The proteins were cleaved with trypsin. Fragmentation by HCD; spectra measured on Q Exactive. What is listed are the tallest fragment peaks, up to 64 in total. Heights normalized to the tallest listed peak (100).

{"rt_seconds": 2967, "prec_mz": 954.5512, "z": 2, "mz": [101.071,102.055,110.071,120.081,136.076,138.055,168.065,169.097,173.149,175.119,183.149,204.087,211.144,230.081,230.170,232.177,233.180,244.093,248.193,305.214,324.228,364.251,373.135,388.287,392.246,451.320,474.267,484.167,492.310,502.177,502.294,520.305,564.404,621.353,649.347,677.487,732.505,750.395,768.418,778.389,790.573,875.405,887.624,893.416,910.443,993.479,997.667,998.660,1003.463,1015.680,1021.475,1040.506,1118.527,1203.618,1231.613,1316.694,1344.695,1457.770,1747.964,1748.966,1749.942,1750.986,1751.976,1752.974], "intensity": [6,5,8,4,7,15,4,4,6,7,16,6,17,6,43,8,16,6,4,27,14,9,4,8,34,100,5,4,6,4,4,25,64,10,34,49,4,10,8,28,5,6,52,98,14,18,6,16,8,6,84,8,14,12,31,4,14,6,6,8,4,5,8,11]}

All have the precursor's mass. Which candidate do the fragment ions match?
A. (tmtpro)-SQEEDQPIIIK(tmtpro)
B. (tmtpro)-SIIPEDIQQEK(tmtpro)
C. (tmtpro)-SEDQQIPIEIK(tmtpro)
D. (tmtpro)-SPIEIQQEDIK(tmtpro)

Option A. Matching b and y ions: 16 for A, 3 for B, 5 for C and 5 for D.

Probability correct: 99%
Fragment matches:
101.071: immonium Q
102.055: immonium E
183.149: int(PI-CO)
211.144: int(PI)
244.093: int(DQ)
305.214: cleaved tag
324.228: int(PII)
364.251: a1
373.135: int(EDQ)
392.246: b1
451.320: y1
492.310: a2
502.177: int(QEED)
502.294: b2-H2O
520.305: b2
564.404: y2
621.353: a3
649.347: b3
677.487: y3
750.395: a4
778.389: b4
790.573: y4
875.405: b5-H2O
887.624: y5
893.416: b5
993.479: a6
998.660: y6-NH3
1003.463: b6-H2O
1015.680: y6
1021.475: b6
1118.527: b7
1203.618: a8
1231.613: b8
1316.694: a9
1344.695: b9
1457.770: b10